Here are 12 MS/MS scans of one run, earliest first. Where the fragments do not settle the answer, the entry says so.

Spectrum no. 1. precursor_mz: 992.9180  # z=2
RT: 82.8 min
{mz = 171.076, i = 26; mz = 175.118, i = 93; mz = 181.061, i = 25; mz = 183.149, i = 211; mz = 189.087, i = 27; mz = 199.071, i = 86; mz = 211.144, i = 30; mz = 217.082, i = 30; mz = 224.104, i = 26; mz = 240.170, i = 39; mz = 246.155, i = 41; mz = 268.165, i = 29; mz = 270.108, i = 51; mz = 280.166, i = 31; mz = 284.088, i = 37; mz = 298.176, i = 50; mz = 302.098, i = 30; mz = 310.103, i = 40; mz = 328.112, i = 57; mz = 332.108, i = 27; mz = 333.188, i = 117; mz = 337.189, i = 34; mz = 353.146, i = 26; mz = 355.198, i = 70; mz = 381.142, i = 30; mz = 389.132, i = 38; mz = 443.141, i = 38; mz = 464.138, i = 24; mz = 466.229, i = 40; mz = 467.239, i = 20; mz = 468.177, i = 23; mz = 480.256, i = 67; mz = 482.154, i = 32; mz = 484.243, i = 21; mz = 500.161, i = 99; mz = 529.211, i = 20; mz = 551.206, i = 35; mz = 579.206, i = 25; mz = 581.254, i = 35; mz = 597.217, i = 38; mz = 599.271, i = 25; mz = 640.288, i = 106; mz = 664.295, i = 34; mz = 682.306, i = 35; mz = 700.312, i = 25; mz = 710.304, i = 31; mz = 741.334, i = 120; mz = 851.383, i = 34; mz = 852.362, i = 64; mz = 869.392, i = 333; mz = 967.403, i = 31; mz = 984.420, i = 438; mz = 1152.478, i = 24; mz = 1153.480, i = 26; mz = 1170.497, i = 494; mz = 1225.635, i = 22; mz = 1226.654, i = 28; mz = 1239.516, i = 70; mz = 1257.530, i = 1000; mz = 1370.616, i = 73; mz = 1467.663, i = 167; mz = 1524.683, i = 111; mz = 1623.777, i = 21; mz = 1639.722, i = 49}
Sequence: unidentified

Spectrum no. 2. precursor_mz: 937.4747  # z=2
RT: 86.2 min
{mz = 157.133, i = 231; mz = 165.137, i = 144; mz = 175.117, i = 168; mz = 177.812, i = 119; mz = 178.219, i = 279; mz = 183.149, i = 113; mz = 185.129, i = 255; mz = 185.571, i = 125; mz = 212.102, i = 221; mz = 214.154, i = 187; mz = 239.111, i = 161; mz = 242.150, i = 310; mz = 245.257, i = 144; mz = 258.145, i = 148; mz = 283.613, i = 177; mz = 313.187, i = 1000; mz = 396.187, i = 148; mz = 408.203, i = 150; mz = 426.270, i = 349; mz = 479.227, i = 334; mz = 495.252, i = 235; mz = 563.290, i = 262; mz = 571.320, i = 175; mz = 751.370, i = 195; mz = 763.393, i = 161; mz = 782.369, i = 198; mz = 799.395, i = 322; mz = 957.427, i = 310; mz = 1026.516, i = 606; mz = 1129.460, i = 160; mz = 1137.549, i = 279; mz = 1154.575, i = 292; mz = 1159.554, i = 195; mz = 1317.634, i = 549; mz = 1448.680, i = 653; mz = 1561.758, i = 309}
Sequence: AIQIMYQNLQQD(-h2o)GLEK
P(correct): 70%
Other contenders: AIQIMYQNLQQDGLE(-h2o)K (15%)
Source protein: Carboxypeptidase Q (CPQ, Q9Y646); Position in protein: 87-102; Organism: Homo sapiens
Marked peaks for the first candidate: 157.133 = a2, 185.129 = b2, 214.154 = int IQ-CO, 242.150 = int IQ, 258.145 = y2-H2O, 313.187 = b3, 396.187 = int QD(-h2o)GL, 426.270 = b4, 782.369 = y7-NH3, 799.395 = y7, 1026.516 = y9, 1137.549 = y10-NH3, 1154.575 = y10, 1317.634 = y11, 1448.680 = y12, 1561.758 = y13

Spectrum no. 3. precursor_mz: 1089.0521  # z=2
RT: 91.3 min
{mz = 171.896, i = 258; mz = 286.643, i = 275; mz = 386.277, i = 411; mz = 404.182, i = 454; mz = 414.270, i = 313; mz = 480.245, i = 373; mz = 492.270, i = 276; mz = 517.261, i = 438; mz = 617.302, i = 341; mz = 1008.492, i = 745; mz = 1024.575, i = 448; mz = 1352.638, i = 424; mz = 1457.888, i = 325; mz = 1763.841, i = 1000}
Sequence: KVSVPSNLSYGEWLHGFEK
P(correct): 60%
Other contenders: none in contention
Marked peaks: 386.277 = a4, 414.270 = b4, 480.245 = y4, 617.302 = y5, 1352.638 = y11, 1763.841 = y15

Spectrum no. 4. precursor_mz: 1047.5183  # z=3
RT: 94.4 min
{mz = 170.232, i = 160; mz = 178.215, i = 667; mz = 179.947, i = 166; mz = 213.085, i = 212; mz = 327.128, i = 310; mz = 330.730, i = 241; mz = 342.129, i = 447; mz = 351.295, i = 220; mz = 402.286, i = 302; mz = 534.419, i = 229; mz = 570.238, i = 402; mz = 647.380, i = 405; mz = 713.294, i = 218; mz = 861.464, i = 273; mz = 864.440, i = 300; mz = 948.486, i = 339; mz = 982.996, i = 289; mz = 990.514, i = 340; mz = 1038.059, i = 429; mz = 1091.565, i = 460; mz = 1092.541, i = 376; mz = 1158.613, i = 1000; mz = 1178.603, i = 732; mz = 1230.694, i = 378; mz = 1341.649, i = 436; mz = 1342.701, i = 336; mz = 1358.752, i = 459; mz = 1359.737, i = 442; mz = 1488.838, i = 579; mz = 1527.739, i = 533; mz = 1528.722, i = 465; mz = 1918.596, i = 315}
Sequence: KLDNYLNSPLPDEIDAYSTEDVTVSGRK at M+1
P(correct): 90%
Other contenders: none in contention
Source protein: Chloride intracellular channel protein 6 (CLIC6, Q96NY7); Position in protein: 602-629; Organism: Homo sapiens
Marked peaks: 342.129 = int PDE, 570.238 = int PDEID, 647.380 = y6, 861.464 = y8, 864.440 = b15++, 948.486 = b8, 990.514 = y9, 1091.565 = y10, 1158.613 = b10, 1178.603 = y11, 1341.649 = y12, 1527.739 = y14

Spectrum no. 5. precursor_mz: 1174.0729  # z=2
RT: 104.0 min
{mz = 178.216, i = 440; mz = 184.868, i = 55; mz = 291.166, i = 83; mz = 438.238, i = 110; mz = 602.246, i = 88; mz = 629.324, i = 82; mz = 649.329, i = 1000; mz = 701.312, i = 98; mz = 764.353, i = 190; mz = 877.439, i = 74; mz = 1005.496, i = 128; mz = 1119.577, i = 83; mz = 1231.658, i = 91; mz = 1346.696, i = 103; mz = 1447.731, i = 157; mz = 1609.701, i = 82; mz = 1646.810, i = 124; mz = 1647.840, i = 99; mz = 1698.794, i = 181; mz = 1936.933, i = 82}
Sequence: N(deam)QKDDVAQTDLLQIDPNFGSK
P(correct): 80%
Other contenders: NQ(deam)KDDVAQTDLLQIDPNFGSK (10%)
Source protein: Amino acid transporter heavy chain SLC3A2 (SLC3A2, P08195); Position in protein: 267-287; Organism: Homo sapiens
Marked peaks for the first candidate: 291.166 = y3, 438.238 = y4, 602.246 = b5, 649.329 = y6, 701.312 = b6, 764.353 = y7, 877.439 = y8, 1005.496 = y9, 1231.658 = y11, 1346.696 = y12, 1447.731 = y13, 1646.810 = y15, 1698.794 = b15

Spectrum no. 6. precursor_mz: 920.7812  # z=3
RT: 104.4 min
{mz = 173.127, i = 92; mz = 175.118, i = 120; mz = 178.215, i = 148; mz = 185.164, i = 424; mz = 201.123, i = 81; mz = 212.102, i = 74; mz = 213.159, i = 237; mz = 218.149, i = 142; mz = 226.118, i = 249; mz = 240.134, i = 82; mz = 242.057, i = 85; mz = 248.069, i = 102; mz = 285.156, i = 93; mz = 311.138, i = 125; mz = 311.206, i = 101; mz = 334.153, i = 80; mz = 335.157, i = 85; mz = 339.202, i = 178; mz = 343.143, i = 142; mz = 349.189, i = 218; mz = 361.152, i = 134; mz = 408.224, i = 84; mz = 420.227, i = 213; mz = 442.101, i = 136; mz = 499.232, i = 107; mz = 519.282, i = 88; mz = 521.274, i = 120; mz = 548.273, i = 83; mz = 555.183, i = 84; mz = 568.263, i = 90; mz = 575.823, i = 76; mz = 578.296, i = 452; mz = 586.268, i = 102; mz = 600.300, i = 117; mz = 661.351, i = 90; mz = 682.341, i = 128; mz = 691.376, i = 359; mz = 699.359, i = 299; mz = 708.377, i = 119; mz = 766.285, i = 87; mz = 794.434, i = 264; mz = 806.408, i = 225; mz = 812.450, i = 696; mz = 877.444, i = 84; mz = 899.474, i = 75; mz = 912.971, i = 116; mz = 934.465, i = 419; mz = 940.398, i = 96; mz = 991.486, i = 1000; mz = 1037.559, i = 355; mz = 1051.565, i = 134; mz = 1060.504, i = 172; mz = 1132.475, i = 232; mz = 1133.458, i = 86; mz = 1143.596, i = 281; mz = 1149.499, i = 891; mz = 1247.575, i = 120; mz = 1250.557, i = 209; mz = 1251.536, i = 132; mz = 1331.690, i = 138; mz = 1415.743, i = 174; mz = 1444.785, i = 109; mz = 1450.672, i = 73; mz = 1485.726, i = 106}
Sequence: VLEDNKLP(ox)GAIC(cam)SLT(-h2o)C(cam)GGADIGTAMAK
P(correct): 40%
Other contenders: none in contention
Marked peaks: 185.164 = a2, 201.123 = y2-NH3, 213.159 = b2, 218.149 = y2, 248.069 = int C(cam)S, 343.143 = int IC(cam)S-H2O, 349.189 = y3, 361.152 = int IC(cam)S, 420.227 = y4, 521.274 = y5, 578.296 = y6, 682.341 = b6-NH3, 691.376 = y7, 699.359 = b6, 794.434 = b7-H2O, 806.408 = y8, 812.450 = b7, 877.444 = y9, 934.465 = y10, 991.486 = y11

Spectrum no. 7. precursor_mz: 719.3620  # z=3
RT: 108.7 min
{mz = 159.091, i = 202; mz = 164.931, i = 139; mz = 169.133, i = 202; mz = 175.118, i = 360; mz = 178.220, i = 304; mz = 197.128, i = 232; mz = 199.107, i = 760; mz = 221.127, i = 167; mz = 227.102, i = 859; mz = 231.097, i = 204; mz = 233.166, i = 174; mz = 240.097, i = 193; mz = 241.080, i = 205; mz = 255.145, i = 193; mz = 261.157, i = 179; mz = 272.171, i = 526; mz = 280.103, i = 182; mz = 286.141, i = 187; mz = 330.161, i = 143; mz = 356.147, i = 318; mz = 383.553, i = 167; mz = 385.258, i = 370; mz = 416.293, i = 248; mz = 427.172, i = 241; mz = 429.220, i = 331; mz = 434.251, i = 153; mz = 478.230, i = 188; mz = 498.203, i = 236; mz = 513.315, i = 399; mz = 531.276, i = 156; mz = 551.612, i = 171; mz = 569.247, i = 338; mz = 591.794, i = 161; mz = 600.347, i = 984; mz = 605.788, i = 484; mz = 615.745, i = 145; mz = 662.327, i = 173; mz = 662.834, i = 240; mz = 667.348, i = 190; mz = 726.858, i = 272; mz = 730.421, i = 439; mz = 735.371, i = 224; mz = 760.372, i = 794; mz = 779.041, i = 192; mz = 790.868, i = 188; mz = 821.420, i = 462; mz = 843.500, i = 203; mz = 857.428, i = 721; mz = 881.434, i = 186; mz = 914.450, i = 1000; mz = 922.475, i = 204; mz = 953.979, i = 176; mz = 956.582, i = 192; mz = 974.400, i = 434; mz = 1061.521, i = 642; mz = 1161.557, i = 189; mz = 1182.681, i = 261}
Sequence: (fo)-GGHFAAFEEPELLAQDIRK
P(correct): 55%
Other contenders: none in contention
Marked peaks: 280.103 = b3, 356.147 = int EEP, 416.293 = y3, 427.172 = b4, 498.203 = b5, 513.315 = y4-H2O, 569.247 = b6, 730.421 = y6, 821.420 = y14-NH3++, 843.500 = y7, 956.582 = y8, 974.400 = b9, 1182.681 = y10

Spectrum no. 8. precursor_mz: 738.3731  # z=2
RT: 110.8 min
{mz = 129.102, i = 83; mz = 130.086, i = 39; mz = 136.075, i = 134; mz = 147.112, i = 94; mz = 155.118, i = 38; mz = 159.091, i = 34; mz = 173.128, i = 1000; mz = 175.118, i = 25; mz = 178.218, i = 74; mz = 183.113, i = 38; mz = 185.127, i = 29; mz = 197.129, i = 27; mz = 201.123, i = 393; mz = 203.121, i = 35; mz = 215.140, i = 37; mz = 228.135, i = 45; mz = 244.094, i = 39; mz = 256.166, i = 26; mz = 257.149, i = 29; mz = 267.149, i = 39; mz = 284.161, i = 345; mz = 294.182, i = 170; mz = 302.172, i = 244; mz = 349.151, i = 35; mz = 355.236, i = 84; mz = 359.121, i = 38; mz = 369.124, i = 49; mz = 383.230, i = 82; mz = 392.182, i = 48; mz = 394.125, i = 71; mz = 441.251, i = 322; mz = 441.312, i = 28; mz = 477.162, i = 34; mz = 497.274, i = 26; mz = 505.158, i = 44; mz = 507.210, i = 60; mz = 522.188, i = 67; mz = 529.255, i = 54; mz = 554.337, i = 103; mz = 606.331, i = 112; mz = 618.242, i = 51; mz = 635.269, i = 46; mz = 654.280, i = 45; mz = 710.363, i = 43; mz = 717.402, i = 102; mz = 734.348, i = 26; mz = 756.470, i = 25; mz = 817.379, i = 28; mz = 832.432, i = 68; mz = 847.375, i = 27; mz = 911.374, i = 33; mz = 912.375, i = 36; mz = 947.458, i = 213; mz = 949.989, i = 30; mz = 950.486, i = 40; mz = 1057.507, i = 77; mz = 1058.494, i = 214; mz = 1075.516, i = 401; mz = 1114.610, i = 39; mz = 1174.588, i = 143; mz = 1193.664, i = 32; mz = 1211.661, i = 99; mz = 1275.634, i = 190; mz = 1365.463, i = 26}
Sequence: SLTVQDDYIFFK
P(correct): 99%
Other contenders: none in contention
Source protein: VPS10 domain-containing receptor SorCS2 (SORCS2, Q96PQ0); Position in protein: 346-357; Organism: Homo sapiens
Marked peaks: 129.102 = y1-H2O, 130.086 = y1-NH3, 136.075 = Imm-Y, 147.112 = y1, 173.128 = a2, 183.113 = b2-H2O, 197.129 = int LT-H2O, 201.123 = b2, 215.140 = int LT, 228.135 = int VQ, 244.094 = int QD, 284.161 = b3-H2O, 294.182 = y2, 302.172 = b3, 359.121 = int QDD, 383.230 = b4-H2O, 392.182 = int DYI, 394.125 = int DDY, 441.251 = y3, 507.210 = int DDYI, 522.188 = int QDDY, 529.255 = y8-H2O++, 554.337 = y4, 717.402 = y5, 832.432 = y6, 947.458 = y7, 1057.507 = y8-H2O, 1058.494 = y8-NH3, 1075.516 = y8, 1174.588 = y9, 1275.634 = y10

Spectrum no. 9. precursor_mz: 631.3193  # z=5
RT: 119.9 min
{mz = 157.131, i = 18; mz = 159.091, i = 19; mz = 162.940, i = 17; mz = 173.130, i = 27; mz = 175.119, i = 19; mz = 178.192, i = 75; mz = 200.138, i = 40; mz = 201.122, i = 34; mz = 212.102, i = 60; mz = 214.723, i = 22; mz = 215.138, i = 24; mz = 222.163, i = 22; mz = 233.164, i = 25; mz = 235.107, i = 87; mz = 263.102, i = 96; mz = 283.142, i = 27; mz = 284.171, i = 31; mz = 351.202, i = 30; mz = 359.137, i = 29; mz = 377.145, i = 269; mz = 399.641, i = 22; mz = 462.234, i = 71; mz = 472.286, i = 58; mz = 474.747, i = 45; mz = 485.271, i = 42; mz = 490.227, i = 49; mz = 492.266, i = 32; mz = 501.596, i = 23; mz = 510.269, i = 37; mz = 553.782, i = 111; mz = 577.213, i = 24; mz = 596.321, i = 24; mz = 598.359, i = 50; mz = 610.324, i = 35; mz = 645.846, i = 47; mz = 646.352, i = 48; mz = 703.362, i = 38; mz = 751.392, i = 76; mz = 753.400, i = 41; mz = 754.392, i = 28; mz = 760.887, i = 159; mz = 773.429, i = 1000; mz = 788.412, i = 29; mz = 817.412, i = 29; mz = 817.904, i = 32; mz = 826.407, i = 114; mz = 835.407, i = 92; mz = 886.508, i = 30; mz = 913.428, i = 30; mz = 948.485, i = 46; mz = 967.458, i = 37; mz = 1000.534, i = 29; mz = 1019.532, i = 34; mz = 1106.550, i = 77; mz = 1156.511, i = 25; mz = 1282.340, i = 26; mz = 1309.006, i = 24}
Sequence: KVADALTNAVAHVDDMPNALSALS(fo)DLHAHK
P(correct): 40%
Other contenders: none in contention
Marked peaks: 283.142 = int PNA, 284.171 = y2, 474.747 = y8++, 485.271 = b5, 492.266 = y4, 510.269 = y9++, 553.782 = y10++, 596.321 = b12++, 598.359 = b6, 610.324 = y11++, 645.846 = y12++, 646.352 = y12++ M+1, 703.362 = b14++, 751.392 = y14++, 760.887 = b15++, 817.412 = b16-H2O++, 817.904 = b16-NH3++, 826.407 = b16++, 835.407 = y7, 948.485 = y8, 967.458 = b19++, 1019.532 = y9, 1106.550 = y10

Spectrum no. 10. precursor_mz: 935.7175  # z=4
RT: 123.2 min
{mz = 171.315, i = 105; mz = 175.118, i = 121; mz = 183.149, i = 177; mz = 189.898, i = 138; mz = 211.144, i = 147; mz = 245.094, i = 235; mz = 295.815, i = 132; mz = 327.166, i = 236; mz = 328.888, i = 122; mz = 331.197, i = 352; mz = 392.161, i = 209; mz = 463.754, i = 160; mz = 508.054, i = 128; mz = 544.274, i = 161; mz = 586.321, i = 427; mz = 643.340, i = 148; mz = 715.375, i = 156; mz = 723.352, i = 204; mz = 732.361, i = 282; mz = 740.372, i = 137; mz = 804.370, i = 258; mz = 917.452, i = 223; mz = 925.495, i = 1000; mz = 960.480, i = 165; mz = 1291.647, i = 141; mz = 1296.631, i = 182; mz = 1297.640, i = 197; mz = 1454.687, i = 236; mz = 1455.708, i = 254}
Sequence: SAPLYQRPGYYSAPQTPLSPTPM(ox)FFPLEPSAPSK at M+1
P(correct): 55%
Other contenders: none in contention
Marked peaks: 183.149 = int PL-CO, 211.144 = int PL, 245.094 = int PM(ox), 327.166 = int PQT, 331.197 = y3, 392.161 = int PM(ox)F, 586.321 = y6, 715.375 = y7, 723.352 = y13-H2O++, 732.361 = y13++, 925.495 = y9, 1296.631 = b11, 1297.640 = b11 M+1, 1454.687 = b13

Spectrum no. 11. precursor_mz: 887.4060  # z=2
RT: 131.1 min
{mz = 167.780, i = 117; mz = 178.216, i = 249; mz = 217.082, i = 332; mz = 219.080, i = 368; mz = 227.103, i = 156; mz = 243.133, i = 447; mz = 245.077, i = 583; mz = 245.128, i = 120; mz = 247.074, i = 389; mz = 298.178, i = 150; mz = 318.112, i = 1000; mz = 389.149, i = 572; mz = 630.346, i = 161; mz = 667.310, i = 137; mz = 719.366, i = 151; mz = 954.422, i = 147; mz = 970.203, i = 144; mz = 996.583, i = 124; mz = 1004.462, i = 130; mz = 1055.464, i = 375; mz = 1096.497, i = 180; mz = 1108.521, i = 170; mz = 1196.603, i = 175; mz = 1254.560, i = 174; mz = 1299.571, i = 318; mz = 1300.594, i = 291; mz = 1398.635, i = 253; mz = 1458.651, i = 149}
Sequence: (fo)-SMAASGNLGHTPFVDEL
P(correct): 30%
Other contenders: S(fo)MAASGNLGHTPFVDEL (10%)
Marked peaks for the first candidate: 217.082 = int DE-CO, 219.080 = a2, 243.133 = y2-H2O, 245.077 = int DE, 245.128 = int PF, 247.074 = b2, 318.112 = b3, 389.149 = b4, 719.366 = y6, 954.422 = b10, 1055.464 = b11, 1299.571 = b13, 1398.635 = b14

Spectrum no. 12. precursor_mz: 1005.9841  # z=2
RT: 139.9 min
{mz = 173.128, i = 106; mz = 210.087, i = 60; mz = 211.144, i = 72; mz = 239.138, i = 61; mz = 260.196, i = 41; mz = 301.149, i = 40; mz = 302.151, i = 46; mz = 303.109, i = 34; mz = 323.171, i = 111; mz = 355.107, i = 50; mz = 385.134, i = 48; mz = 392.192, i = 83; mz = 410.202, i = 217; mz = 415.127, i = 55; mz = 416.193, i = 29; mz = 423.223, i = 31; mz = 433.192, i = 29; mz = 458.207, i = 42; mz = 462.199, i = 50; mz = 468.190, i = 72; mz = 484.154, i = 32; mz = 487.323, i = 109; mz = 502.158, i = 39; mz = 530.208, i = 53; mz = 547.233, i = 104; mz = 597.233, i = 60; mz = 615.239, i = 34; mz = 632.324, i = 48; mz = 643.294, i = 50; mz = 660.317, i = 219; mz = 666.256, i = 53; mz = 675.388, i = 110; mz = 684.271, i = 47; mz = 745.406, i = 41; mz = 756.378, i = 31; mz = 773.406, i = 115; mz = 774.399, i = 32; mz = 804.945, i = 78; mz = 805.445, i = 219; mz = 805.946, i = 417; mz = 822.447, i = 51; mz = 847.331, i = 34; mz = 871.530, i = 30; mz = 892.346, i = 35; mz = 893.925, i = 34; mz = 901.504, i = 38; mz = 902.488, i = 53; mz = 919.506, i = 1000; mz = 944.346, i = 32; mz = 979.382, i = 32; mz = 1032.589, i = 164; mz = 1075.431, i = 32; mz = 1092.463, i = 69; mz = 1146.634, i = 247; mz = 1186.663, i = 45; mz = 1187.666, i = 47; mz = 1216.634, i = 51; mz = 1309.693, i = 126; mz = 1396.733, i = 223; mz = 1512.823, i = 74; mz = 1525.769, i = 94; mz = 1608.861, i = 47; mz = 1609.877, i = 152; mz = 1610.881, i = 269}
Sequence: SLD(-h2o)GMESYNLPFGMNIIK
P(correct): 65%
Other contenders: S(-h2o)LDGMESYNLPFGMNIIK (20%)
Source protein: Solute carrier family 23 member 2 (SLC23A2, Q9UGH3); Position in protein: 594-611; Organism: Homo sapiens
Marked peaks for the first candidate: 173.128 = a2, 211.144 = int LP, 260.196 = y2, 302.151 = int PFG, 303.109 = int GMN, 415.127 = int D(-h2o)GME, 416.193 = int GMNI, 433.192 = int PFGM, 468.190 = b5-H2O, 487.323 = y4, 547.233 = int PFGMN, 597.233 = b6-H2O, 615.239 = b6, 660.317 = int PFGMNI, 675.388 = y6, 684.271 = b7-H2O, 822.447 = y7, 847.331 = b8-H2O, 902.488 = y8-NH3, 919.506 = y8, 979.382 = b9, 1032.589 = y9, 1075.431 = b10-NH3, 1092.463 = b10, 1146.634 = y10, 1309.693 = y11, 1396.733 = y12, 1525.769 = y13

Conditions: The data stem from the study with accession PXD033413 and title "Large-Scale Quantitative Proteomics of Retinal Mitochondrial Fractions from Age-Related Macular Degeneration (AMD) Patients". The sample material stems from Homo sapiens. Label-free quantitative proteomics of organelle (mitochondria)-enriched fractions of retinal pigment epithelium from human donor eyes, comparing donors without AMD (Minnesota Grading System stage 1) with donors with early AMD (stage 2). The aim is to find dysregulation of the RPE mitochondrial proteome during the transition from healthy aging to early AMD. Sample conditions: material: retinal pigment epithelium, organelle-enriched fraction; clinical group: no AMD (Minnesota Grading System stage 1). Protein cleavage by trypsin. Instrument used: Orbitrap Fusion Lumos.